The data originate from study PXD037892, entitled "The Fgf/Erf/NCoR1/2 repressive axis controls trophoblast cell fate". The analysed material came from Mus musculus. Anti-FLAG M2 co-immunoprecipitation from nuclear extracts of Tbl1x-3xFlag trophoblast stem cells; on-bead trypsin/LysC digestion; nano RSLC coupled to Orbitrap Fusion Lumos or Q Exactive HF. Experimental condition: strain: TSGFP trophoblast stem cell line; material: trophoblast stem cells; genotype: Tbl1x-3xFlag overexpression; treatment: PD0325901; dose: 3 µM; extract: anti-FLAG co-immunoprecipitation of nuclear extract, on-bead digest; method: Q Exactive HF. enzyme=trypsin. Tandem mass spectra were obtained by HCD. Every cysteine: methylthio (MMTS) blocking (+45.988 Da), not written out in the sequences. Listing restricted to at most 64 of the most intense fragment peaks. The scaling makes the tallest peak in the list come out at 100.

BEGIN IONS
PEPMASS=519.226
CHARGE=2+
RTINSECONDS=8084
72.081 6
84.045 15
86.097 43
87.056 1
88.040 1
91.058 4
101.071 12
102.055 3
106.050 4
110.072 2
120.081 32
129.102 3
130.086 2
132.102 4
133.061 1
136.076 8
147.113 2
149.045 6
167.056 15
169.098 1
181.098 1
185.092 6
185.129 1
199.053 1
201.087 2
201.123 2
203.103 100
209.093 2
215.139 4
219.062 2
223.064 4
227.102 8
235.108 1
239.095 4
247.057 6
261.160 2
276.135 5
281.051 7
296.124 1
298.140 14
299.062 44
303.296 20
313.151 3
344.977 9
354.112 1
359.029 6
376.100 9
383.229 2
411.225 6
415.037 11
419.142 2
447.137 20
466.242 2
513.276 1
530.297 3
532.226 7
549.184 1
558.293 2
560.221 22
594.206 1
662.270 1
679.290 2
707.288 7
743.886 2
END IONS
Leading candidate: CPEAIFQPS
Posterior probability: 0.50
Alternatives: CPEALFQPS (0.50)
Neutral mass: 1036.437 Da
Interpreted peaks, taking the likeliest candidate: 84.045 (imm(E-H2O)), 86.097 (imm(L/I)), 88.040 (y1-H2O), 101.071 (imm(Q)), 102.055 (imm(E)), 106.050 (y1), 120.081 (imm(F)), 185.092 (y2-H2O), 185.129 (internal-AI), 201.087 (internal-EA), 203.103 (y2), 209.093 (internal-PE-H2O), 219.062 (a2), 227.102 (internal-PE), 247.057 (b2), 261.160 (internal-IF), 276.135 (internal-FQ), 298.140 (internal-PEA), 313.151 (y3-H2O), 376.100 (b3), 411.225 (internal-PEAI), 419.142 (a4), 447.137 (b4), 532.226 (a5), 558.293 (internal-PEAIF), 560.221 (b5), 679.290 (a6), 707.288 (b6)